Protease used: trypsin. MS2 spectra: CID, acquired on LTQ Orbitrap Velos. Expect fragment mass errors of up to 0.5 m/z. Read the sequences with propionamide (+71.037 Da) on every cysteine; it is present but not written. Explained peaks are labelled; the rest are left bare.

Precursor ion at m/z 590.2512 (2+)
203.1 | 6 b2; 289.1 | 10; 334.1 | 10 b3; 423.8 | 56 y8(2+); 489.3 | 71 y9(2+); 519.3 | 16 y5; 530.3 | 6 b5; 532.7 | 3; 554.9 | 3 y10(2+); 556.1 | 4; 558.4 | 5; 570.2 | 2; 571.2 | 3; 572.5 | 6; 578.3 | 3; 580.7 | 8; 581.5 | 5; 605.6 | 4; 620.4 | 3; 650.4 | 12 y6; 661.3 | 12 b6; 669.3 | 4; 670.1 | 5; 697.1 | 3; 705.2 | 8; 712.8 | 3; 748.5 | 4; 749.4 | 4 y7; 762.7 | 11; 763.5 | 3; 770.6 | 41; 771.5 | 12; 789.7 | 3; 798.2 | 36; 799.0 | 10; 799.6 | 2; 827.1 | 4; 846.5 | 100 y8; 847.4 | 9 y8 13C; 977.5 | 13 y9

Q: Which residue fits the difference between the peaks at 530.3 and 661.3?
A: Gap of 131.0 observed, consistent with residue mass 131.0 for methionine (M).

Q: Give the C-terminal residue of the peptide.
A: It is arginine (R).

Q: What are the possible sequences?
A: AMMPVMGDDGR
How sure: 0.99

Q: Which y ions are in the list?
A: y5, y6, y7, y8, y9 and y10.

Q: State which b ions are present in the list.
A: b2, b3, b5 and b6.

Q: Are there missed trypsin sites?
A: Zero missed sites.

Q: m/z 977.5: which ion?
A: The peak at m/z 977.5 comes from y9, that is, the last 9 residues (MPVMGDDGR), charge 1+.